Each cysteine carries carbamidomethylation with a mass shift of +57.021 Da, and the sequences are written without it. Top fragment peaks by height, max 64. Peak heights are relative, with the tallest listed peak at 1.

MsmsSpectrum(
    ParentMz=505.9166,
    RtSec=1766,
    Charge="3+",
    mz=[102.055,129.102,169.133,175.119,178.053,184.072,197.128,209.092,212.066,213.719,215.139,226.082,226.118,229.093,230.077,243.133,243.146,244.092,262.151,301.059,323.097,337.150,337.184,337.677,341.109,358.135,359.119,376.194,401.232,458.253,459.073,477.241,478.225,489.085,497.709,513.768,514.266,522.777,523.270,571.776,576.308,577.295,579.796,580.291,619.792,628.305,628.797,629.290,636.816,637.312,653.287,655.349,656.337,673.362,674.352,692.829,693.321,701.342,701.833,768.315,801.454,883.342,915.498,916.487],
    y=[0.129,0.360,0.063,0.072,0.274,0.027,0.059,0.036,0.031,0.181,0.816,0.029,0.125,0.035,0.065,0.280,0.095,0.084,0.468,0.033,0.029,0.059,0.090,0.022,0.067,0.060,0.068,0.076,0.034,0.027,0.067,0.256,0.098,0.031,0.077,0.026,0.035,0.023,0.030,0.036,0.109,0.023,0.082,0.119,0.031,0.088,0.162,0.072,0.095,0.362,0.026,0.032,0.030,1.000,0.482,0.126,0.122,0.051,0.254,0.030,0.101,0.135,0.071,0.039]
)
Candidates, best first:
1. LEN(+0.98)NENKPVTNSR | 0.60
2. LENN(+0.98)ENKPVTNSR | 0.35
Too few site-determining ions to place the modification firmly.
Source protein: YTH domain-containing family protein 2 (Ythdf2, Q91YT7)
Organism: Mus musculus
Observed mass: 1514.728 Da
Peak assignments (top candidate): 673.362 y6+ | 215.139 a2+ | 262.151 y2+ | 637.312 y11++ | 243.133 b2+ | 477.241 y4+ | 701.833 y12++ | 628.797 y11-NH3++ | 102.055 E immonium | 692.829 y12-H2O++ | 693.321 y12-NH3++ | 576.308 y5+ | 801.454 y7+ | 243.146 NK internal | 337.184 y6++ | 628.305 y11-H2O++ | 244.092 NE internal | 579.796 y10++ | 376.194 y3+ | 175.119 y1+ | 915.498 y8+ | 359.119 EN(+0.98)N internal | 341.109 EN(+0.98)N-H2O internal | 230.077 N(+0.98)N internal | 169.133 PV-CO internal | 358.135 NEN internal | 197.128 PV internal | 514.266 y9-NH3++ | 401.232 y7++ | 655.349 y6-H2O+ | 656.337 y6-NH3+ | 226.082 NE-H2O internal | 458.253 y8++ | 513.768 y9-H2O++ | 522.777 y9++

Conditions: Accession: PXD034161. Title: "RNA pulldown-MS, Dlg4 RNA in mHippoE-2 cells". The specimen is from Mus musculus. The study seeks RNA-binding proteins that prefer m6A-modified RNA, using a biotinylated RNA bait from a known m6A site in the Dlg4 (PSD-95) mRNA 3'-UTR. Lysates of a mouse hippocampal cell line were pulled down with m6A-RNA, unmodified A-RNA or no RNA, and the eluates were compared by proteomics. Peptides were generated by digestion with trypsin. The instrument was Q Exactive HF.